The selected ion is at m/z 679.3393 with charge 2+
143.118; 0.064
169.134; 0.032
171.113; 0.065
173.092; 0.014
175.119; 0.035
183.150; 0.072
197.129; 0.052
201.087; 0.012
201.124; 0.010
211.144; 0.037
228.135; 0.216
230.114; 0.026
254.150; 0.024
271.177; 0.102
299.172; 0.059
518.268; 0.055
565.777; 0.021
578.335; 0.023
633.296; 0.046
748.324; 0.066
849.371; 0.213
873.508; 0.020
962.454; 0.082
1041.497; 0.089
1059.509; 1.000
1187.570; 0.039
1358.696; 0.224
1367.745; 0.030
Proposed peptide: GLGAPLTDDQQSR
Chance of being right: 0.99
Mods: none; Elemental formula: C55H92N18O22; Cleavages seen: 9 of 12; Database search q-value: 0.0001; Protein match: TRIO and F-actin-binding protein (Triobp, Q99KW3); Protein positions: 1659-1671; Organism: Mus musculus; Precursor neutral mass: 1356.664 Da; Stretches of unproven order: G1-L2, Q10-S12
Fragment assignments:
143.118; 0.064 a2
169.134; 0.032 n/a
171.113; 0.065 b2
173.092; 0.014 n/a
175.119; 0.035 y1
183.150; 0.072 int PL-CO
197.129; 0.052 n/a
201.087; 0.012 n/a
201.124; 0.010 n/a
211.144; 0.037 int PL
228.135; 0.216 b3
230.114; 0.026 n/a
254.150; 0.024 n/a
271.177; 0.102 a4
299.172; 0.059 b4
518.268; 0.055 y4
565.777; 0.021 y10²⁺
578.335; 0.023 n/a
633.296; 0.046 y5
748.324; 0.066 y6
849.371; 0.213 y7
873.508; 0.020 n/a
962.454; 0.082 y8
1041.497; 0.089 y9-H2O
1059.509; 1.000 y9
1187.570; 0.039 y11
1358.696; 0.224 n/a
1367.745; 0.030 n/a

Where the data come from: Species of origin: Mus musculus. The study identifies RNA sequence elements in mouse 3′ UTRs that direct transcripts to neurites, using a massively parallel reporter assay in neuronal cell lines. Proteins binding the identified localization elements were found by pull-down with desthiobiotinylated RNA probes from lysates of differentiated CAD or N2a cells, followed by LC-MS/MS. Recorded for this sample: material: RNA pull-down eluate from differentiated neuronal cell lysate; extract: desthiobiotinylated RNA affinity purification. Proteins were subjected to digestion with trypsin. Data acquired on Q Exactive HF. Note that fragments of known charge are reported as if singly charged.